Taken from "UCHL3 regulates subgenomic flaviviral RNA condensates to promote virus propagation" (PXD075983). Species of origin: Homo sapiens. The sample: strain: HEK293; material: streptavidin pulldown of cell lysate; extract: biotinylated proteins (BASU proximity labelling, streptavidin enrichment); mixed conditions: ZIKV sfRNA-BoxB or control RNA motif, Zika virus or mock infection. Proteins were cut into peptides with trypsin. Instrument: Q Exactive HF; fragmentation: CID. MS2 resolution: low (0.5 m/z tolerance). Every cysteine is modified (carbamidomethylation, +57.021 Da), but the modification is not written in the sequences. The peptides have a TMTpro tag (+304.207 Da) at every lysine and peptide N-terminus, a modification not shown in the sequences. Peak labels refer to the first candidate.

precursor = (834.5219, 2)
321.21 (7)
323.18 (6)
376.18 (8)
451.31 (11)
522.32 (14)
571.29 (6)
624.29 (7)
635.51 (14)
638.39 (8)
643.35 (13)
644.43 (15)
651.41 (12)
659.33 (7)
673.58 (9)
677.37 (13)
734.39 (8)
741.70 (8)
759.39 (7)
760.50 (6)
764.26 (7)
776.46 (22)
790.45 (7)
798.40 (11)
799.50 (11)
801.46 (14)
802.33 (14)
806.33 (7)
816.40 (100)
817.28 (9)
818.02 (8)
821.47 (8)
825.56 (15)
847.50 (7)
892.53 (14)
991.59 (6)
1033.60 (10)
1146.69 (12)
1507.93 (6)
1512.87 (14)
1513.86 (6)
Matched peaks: y1 451.31, y2 522.32, y3 635.51, y4 821.47, y5 892.53, y6 991.59, b1 376.18, b4 677.37, b5 776.46, b6 847.50, b7 1033.60, b8 1146.69, b4-H2O 659.33, b5-NH3 759.39, precursor-H2O 2+ 825.56
Peptide candidates:
1) ATSIVAWLAK 0.99
Explained intensity: 35% | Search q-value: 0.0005 | From protein: Alpha-2-macroglobulin-like protein 1 (A2ML1, A8K2U0) | Location: 1218-1227 | Species: Homo sapiens | Stretches of unproven order: T2-I4